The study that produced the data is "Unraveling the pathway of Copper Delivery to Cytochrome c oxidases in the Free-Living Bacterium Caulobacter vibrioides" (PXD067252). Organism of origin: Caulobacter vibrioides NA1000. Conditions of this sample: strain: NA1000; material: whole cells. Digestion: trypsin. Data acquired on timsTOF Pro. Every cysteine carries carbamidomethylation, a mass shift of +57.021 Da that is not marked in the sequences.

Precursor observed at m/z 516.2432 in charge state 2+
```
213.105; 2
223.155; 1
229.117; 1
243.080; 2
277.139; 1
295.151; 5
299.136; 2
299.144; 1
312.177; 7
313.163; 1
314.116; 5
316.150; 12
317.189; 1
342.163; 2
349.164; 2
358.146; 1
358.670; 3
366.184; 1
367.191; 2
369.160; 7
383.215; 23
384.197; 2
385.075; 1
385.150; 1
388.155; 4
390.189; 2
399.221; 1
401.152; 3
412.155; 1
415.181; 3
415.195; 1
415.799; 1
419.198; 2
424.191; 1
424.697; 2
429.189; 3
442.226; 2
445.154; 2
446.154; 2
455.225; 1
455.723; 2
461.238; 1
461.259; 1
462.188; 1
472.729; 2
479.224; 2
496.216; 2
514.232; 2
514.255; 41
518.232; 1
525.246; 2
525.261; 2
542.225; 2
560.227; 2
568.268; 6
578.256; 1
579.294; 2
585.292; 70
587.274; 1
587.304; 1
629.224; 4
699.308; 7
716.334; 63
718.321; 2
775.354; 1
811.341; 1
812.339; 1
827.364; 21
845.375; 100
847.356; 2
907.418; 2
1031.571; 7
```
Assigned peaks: 312.18: y2, 383.22: y3, 514.26: y4, 585.29: y5, 716.33: y6, 358.67: y6²⁺, 845.38: y7, 472.73: y8²⁺, 316.15: b3, 518.23: b5, 429.19: b8²⁺, 295.15: y2-NH3, 568.27: y5-NH3, 699.31: y6-NH3, 827.36: y7-H2O, 229.12: int(VE)
Call: SVEMAMAHR 99%
Matched intensity: 77%; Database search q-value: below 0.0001; Source protein: Aspartokinase (CCNA_00886, A0A0H3C6R1); Taxon: Caulobacter vibrioides; Order taken from the database: none